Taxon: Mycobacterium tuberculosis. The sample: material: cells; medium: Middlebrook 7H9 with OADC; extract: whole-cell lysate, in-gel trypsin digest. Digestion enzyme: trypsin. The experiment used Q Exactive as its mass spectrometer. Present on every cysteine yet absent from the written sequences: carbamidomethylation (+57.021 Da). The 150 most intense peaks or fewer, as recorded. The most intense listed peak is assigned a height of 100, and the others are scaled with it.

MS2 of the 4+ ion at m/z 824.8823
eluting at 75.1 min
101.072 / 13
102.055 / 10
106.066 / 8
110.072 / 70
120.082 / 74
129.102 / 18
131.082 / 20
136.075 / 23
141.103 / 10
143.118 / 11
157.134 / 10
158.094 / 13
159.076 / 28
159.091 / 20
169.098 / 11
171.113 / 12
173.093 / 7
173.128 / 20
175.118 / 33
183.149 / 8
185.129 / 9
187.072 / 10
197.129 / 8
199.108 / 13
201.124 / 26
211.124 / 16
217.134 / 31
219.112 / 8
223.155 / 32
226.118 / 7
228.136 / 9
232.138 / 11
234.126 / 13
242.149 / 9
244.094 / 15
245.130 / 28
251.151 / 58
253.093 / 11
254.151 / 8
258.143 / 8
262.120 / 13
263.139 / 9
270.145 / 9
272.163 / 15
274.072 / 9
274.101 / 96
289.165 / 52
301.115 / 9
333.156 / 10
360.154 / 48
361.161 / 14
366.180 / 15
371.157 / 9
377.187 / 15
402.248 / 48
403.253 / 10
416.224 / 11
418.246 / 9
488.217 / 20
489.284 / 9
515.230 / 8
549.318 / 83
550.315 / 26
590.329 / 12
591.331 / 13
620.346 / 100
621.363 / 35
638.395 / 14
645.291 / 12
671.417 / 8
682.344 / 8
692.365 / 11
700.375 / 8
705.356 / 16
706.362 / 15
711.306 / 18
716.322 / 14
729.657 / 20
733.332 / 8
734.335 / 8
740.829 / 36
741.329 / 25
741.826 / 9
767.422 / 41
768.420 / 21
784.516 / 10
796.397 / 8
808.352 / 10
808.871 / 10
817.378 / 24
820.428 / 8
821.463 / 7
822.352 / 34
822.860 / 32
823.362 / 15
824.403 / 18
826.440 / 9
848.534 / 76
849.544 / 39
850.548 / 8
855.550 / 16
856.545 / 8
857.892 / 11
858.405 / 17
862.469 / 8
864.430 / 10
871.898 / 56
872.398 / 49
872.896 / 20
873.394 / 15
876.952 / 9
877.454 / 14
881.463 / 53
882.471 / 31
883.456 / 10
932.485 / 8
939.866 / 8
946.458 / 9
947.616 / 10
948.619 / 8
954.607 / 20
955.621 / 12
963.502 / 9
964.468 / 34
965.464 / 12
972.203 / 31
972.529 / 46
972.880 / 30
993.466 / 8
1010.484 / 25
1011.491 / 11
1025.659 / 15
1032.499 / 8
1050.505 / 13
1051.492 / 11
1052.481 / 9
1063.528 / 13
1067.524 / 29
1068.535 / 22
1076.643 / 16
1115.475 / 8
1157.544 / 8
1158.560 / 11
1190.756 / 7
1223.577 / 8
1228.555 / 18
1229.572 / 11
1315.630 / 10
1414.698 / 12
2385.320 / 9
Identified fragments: 175.118 y1 +R, 232.138 y2 +G, 289.165 y3 +G, 402.248 y4 +L, 549.318 y5 +F, 620.346 y6 +A, 767.422 y7 +F, 881.463 y8 +N, 1067.524 y10 +GE, 251.151 b2 +HL, 366.180 b3 +D, 711.306 b6 +TED, 1157.544 b9 +IWF, 1228.555 b10 +A, 740.829 b12^2 +HD, 822.352 b13^2 +Y, 871.898 b14^2 +V, 158.094 y1-NH3, 864.430 y8-NH3, 993.466 y9-NH3, 1050.505 y10-NH3, 223.155 a2, 143.118 LG-CO internal, 159.076 GE-CO internal, 171.113 LG internal, 187.072 GE internal, 197.129 VP internal, 217.134 PF-CO internal, 219.112 FA internal, 228.136 LGG internal, 234.126 NF-CO internal, 244.094 DQ internal, 245.130 PF internal, 253.093 HD internal, 262.120 NF internal, 263.139 YV internal, 301.115 DQG internal, 333.156 NFA internal, 360.154 PFD internal, 488.217 PFDQ internal, 101.072 immonium Q, 102.055 immonium E, 110.072 immonium H, 120.082 immonium F, 136.075 immonium Y, 159.091 immonium W, 403.253 y4+i, 741.329 b12^2+i, 741.826 b12^2+2i, 768.420 y7+i, 822.860 b13^2+i, 823.362 b13^2+2i, 872.398 b14^2+i, 872.896 b14^2+2i, 873.394 b14^2+3i, 882.471 y8+i, 1068.535 y10+i
Interpretation: HLDTEDIWFAHDYVPFDQGENFAFLGGR (confidence 0.99)
Elemental formula: C153H206N38O45
Theoretical neutral mass: 3295.4999 Da
Mass error: +0.1 ppm
Precursor neutral mass: 3295.500 Da
Stretches of unproven order: H1-L2, T4-D6, I7-F9, H11-D12, P15-Q18, G19-E20